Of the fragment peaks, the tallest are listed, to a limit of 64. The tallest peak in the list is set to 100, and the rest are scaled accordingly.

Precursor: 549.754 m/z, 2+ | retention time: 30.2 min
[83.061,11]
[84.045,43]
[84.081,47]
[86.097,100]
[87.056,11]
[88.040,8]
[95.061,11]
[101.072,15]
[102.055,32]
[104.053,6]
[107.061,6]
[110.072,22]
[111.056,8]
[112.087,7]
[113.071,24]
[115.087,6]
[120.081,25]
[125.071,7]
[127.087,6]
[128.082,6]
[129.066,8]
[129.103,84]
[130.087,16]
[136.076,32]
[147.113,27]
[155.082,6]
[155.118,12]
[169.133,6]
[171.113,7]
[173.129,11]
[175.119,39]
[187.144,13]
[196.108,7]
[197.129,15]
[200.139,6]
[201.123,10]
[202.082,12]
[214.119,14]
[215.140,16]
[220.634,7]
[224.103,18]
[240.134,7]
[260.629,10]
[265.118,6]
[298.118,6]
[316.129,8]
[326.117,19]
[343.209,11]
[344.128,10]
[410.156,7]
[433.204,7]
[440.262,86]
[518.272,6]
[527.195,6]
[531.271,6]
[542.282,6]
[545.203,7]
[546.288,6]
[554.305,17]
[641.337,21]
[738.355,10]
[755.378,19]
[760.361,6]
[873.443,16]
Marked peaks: y1 +R 175.119, y3 +PA 343.209, y4 +P 440.262, y5 +N 554.305, y6 +S 641.337, y7 +N 755.378, b3 +C[Pyro-carbamidomethyl]TV 344.128, b5 +NS 545.203, y7-NH3 738.355, b3-H2O 326.117, b5-H2O 527.195, a3 316.129, immonium N 87.056, immonium R-NH3 112.087
Ranked matches:
- C[Pyro-carbamidomethyl]TVNSNPPAR (prob. 70%)
Neutral mass: 1097.493 Da

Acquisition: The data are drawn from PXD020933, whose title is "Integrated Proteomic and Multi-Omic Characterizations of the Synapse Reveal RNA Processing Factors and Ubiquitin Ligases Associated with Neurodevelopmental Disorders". Species listed for the study: Homo sapiens and Mus musculus. Recorded for this sample: strain: hiPSC-derived induced neurons; material: induced neurons; time: 3 weeks; extract: postsynaptic density fraction. Proteins were subjected to digestion with trypsin. Spectra were acquired by HCD fragmentation; the instrument was Q Exactive.